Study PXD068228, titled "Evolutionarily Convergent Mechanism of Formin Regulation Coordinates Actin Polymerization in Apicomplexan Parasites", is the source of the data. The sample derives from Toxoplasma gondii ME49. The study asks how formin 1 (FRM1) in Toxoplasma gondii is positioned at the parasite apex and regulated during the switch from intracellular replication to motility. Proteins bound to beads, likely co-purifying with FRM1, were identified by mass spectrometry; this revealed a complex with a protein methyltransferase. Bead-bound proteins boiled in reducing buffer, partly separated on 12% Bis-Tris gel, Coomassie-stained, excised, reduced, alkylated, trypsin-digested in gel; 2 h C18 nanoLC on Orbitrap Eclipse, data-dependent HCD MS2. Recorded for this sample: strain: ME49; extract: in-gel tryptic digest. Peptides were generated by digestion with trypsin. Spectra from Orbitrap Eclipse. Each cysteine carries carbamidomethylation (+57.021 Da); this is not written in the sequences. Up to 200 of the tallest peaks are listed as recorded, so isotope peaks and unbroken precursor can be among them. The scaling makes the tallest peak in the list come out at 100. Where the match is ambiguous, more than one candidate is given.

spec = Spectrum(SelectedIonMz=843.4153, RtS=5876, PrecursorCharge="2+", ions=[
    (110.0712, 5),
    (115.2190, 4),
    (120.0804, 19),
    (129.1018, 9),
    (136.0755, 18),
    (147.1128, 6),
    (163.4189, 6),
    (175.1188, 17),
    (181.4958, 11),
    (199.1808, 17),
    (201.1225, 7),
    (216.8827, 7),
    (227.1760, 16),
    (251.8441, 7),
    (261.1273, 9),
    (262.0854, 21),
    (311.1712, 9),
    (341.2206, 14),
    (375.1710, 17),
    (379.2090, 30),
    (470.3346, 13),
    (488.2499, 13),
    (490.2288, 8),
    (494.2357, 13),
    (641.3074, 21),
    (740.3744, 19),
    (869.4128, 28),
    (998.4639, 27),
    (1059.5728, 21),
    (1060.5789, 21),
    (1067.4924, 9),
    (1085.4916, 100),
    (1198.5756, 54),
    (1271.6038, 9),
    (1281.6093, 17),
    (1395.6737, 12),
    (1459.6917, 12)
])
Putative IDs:
  LLNM[Oxidation]LSEEVFDFGR: 0.99
PTMs: oxidation on M4
Elemental formula: C75H116N18O24S
Matched intensity: 72%
Backbone bonds with an ion: 11 of 13
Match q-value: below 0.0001
Protein match: Exportin 1, putative (TGME49_249530, S8G0P0)
Species: Toxoplasma gondii
Neutral mass: 1684.816 Da
Matched peaks:
ion	m/z
y9	1085.4916
y10	1198.5756
y3	379.2090
y7	869.4128
y8	998.4639
internal-NM[Oxidation]	262.0854
y5	641.3074
Imm-F	120.0804
y6	740.3744
y11-CH4SO	1281.6093
y1	175.1188
internal-LNM[Oxidation]	375.1710
a2	199.1808
b2	227.1760
b3	341.2206
y4	494.2357
b4	488.2499
y9-H2O	1067.4924
internal-M[Oxidation]L	261.1273
internal-LS	201.1225